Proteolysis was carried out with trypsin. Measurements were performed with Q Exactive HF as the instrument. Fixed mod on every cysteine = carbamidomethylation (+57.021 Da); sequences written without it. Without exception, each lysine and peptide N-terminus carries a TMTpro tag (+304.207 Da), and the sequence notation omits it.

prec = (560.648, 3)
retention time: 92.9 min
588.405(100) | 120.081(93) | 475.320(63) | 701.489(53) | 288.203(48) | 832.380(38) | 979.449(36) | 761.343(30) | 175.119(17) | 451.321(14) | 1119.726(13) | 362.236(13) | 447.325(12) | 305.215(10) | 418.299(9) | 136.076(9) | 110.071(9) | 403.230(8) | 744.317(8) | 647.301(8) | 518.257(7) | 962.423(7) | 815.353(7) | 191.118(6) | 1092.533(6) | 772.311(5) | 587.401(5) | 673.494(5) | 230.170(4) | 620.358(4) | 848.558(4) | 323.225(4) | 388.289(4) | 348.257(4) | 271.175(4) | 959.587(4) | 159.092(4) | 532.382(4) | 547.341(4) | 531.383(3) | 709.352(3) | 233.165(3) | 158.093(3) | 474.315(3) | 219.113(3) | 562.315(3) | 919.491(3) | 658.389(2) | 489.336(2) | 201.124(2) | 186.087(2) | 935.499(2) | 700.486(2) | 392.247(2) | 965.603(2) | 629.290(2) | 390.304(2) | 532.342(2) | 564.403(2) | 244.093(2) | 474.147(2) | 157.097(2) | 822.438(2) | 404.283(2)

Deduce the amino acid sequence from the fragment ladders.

The precursor sits at m/z 560.648 with charge 3+, so the neutral mass is 1678.922 Da.

y-ion series, C-terminus onward, starting at 19.018 (water plus a proton):
y1 175.119: +156.101 = R
y2 288.203: +113.084 = L/I
y3 403.230: +115.027 = D
y4 518.257: +115.027 = D
y5 647.301: +129.044 = E
y6 761.343: +114.042 = N
y7 832.380: +71.037 = A
y8 979.449: +147.069 = F
y9 1092.533: +113.084 = L/I
From: last y ion; to: whole peptide (MH+); difference: 587.40 = an unread stretch

Take a proton (1.007) as the start and read the b series from the N-terminus:
b1 362.236: +361.229 = G with the terminal +304.21
b2 475.320: +113.084 = L/I
b3 588.405: +113.085 = L/I
b4 701.489: +113.084 = L/I
b5 848.558: +147.069 = F

The matched peptide is GIIIFANEDDIR, calculated mass 1678.921 Da. The steps do not tell L from I, so the letters chosen there are not shown by the ladders.

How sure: almost certain
Explained peaks:
Imm-F 120.081
y1-NH3 158.093
y1 175.119
internal AN 186.087
internal FA-CO 191.118
internal FA 219.113
internal NE 244.093
y2-NH3 271.175
y2 288.203
whole tag 305.215
b1 362.236
y3 403.230
a2 447.325
internal NEDD 474.147
b2 475.320
y4 518.257
b3 588.405
y5-H2O 629.290
y5 647.301
a4 673.494
b4 701.489
y6-NH3 744.317
y6 761.343
y7-NH3 815.353
y7 832.380
b5 848.558
y8-NH3 962.423
y8 979.449
y9 1092.533